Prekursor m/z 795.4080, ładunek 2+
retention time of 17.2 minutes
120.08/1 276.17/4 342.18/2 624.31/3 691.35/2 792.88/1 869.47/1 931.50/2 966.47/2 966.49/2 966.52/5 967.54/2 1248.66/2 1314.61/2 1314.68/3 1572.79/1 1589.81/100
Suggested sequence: PPFPGQPPPVANDTR - 90%
Calculated mass: 1588.7998 Da
Precursor mass error: +1.0 ppm
Matched intensity: 88%
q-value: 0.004
Measured neutral mass: 1588.801 Da
Peptide ends: one end was not made by the enzyme
Order not fixed by the main ion series: P1-F3, P4-Q6, P8-D13, T14-R15
Peak labels:
120.08 F immonium
276.17 y2
342.18 b3
624.31 b6
869.47 y8
966.49 y9
1248.66 y12
1314.68 b13
1589.81 precursor

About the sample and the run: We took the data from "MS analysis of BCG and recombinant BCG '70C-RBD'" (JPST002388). Recorded for this sample: organism: Mycobacterium bovis BCG; medium: Sauton medium; extract: SDS-PAGE gel band, in-gel trypsin digest. Peptides were produced with trypsin as the protease. The instrument used was TripleTOF 5600.